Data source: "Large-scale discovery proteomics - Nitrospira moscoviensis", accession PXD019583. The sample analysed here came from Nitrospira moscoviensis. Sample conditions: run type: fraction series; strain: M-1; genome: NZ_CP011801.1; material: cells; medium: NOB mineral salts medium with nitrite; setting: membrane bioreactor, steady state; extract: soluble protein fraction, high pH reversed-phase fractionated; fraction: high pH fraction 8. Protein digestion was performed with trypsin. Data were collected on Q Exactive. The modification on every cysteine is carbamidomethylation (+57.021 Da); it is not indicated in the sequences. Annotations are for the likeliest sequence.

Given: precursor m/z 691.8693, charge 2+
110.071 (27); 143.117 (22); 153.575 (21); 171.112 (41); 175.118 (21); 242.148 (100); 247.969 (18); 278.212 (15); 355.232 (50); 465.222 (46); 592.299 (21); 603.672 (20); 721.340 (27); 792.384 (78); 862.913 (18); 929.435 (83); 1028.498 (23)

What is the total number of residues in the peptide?
The peptide has 14 residues.

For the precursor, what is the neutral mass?
1381.724 Da, where the mass equals 2 times (m/z − 1.00728).

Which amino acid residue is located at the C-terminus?
R = arginine.

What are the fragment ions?
y1 = 175.118, y6 = 592.299, y7 = 721.340, y8 = 792.384, y9 = 929.435, y9^2+ = 465.222, y10 = 1028.498, b2 = 171.112, b3 = 242.148, b4 = 355.232, a2 = 143.117, immonium H = 110.071

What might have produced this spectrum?
AVALVHAETSTGAR
Estimated confidence: 99%

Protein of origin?
Purine catabolism protein PucG (pucG, A0A0K2G960), residues 137 to 150.

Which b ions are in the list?
b2, b3 and b4.